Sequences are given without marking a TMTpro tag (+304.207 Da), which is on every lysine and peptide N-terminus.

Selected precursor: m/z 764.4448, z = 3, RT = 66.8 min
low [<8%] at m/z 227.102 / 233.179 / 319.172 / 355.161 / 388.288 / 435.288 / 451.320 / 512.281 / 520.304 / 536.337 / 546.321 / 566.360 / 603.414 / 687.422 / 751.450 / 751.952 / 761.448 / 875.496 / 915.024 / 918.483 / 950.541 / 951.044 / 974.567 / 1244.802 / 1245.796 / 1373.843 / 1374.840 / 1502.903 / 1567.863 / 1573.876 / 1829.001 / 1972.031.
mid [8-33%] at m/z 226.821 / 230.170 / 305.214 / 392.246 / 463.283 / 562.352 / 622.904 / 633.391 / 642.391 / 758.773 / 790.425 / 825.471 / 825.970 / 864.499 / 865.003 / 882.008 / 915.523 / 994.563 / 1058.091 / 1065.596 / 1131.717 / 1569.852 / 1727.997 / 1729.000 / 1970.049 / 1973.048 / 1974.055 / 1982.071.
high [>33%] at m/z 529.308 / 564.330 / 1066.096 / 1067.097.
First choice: SATPEQELGKLPLGSR
Certainty: firm
Close rivals: none
Modifications: only the fixed ones | Elemental formula: C88[13C]14H173N23[15N]4O31 | Matched intensity: 50% | Cleavages seen: 10 of 15 | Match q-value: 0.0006 | Stretches of unproven order: P4-E5, G9-K10, P12-L13, G14-R16
Fragment ions: [(305.21, "cleaved tag"), (319.17, "y(3)"), (355.16, "internal PEQ"), (392.25, "b(1)"), (435.29, "a(2)"), (463.28, "b(2)"), (512.28, "y(5)-17"), (529.31, "y(5)"), (536.34, "a(3)"), (546.32, "b(3)-18"), (564.33, "b(3)"), (566.36, "y(8)^2"), (603.41, "internal LGK"), (622.90, "y(9)^2"), (642.39, "y(6)"), (687.42, "y(10)^2"), (751.45, "y(11)^2"), (751.95, "y(11)^2+i"), (758.77, "precursor-17^3"), (790.43, "b(5)"), (825.47, "b(10)^2"), (825.97, "b(10)^2+i"), (864.50, "y(13)^2"), (865.00, "y(13)^2+i"), (882.01, "b(11)^2"), (915.02, "y(14)^2"), (918.48, "b(6)"), (950.54, "y(15)^2"), (951.04, "y(15)^2+i"), (1131.72, "y(8)"), (1244.80, "y(9)"), (1245.80, "y(9)+i"), (1373.84, "y(10)"), (1374.84, "y(10)+i"), (1728.00, "y(13)"), (1729.00, "y(13)+i")]

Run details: The enzyme used for digestion was trypsin. Mass spectrometer: Orbitrap Fusion Lumos.